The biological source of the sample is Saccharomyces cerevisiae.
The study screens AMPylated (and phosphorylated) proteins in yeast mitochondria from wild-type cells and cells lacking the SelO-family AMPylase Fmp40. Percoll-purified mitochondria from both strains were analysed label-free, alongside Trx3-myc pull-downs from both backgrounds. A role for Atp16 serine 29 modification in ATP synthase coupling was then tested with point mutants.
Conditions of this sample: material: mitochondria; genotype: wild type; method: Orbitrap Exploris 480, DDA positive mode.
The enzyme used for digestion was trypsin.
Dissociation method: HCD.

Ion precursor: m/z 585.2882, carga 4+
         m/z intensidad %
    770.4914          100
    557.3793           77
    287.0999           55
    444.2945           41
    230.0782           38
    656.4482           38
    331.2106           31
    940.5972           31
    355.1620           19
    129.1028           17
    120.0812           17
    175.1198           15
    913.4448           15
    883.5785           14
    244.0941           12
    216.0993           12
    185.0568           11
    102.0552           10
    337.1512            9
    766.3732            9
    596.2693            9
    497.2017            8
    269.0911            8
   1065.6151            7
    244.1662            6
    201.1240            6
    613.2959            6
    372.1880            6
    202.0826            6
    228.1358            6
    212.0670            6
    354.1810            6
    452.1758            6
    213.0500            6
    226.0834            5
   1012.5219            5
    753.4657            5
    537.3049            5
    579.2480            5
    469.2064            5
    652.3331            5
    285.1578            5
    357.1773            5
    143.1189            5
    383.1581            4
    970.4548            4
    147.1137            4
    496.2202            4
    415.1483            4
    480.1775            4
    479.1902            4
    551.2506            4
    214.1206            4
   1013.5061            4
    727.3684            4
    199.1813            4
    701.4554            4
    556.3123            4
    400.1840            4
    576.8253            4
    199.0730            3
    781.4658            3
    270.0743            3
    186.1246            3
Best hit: NELKAPDSDINEVFNDFKDK
Confidence in the match: 90%
Mods: none; Chemical formula: C102H156N26O37; Explained intensity: 16%; Backbone bonds with an ion: 10 of 19; Protein's organism: Saccharomyces cerevisiae; Measured neutral mass: 2337.124 Da
Peak annotations: 102.0552: immonium E; 120.0812: immonium F; 129.1028: y1-H2O; 147.1137: y1; 216.0993: a2; 226.0834: b2-H2O; 244.0941: b2; 357.1773: b3; 537.3049: y4; 556.3123: b5; 652.3331: y5; 766.3732: y6; 913.4448: y7; 970.4548: b9; 1012.5219: y8